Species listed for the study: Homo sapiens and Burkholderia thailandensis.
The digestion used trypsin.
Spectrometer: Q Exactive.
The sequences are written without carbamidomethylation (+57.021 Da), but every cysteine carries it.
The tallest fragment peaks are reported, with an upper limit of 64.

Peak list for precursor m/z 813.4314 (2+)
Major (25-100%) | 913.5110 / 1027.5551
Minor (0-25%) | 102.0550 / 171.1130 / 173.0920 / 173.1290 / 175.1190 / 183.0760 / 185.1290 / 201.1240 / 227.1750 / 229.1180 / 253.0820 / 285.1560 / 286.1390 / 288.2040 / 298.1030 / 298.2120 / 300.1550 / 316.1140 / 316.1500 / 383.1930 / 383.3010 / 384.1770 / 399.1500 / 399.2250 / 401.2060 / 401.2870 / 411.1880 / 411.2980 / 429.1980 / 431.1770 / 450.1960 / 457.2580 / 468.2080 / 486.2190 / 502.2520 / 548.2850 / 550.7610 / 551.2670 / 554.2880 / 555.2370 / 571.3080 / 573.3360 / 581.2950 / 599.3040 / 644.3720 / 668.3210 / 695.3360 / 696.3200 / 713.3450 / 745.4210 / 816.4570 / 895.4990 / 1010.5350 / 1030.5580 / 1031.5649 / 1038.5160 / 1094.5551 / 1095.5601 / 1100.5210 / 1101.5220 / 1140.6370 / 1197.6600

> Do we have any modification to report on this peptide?
Modifications to report: none.

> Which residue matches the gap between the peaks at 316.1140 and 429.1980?
Gap: 113.0840 | Match: leucine or isoleucine (L/I) | Residue mass: 113.0841

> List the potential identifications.
EADLGLNPATAGDLIR (very strong, 99%)

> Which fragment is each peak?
{"102.0550": "a1", "171.1130": "LG internal", "173.0920": "a2", "175.1190": "y1", "183.0760": "b2-H2O", "201.1240": "DL-CO internal", "227.1750": "LI internal", "229.1180": "DL internal", "285.1560": "GLN internal", "286.1390": "DLG internal", "288.2040": "y2", "298.1030": "b3-H2O", "300.1550": "ADL internal", "316.1140": "b3", "399.2250": "DLGL internal", "401.2060": "a4", "401.2870": "y3", "411.1880": "b4-H2O", "429.1980": "b4", "457.2580": "y9 2+", "468.2080": "b5-H2O", "486.2190": "b5", "571.3080": "a6", "573.3360": "y5", "581.2950": "b6-H2O", "599.3040": "b6", "644.3720": "y6", "695.3360": "b7-H2O", "696.3200": "b7-NH3", "713.3450": "b7", "745.4210": "y7", "816.4570": "y8", "895.4990": "y9-H2O", "913.5110": "y9", "1010.5350": "y10-NH3", "1027.5551": "y10", "1140.6370": "y11", "1197.6600": "y12"}

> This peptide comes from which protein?
Ribosome-recycling factor (frr, Q2SWZ5, Burkholderia thailandensis), residues 85 to 100.

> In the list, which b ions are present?
b3, b4, b5, b6 and b7.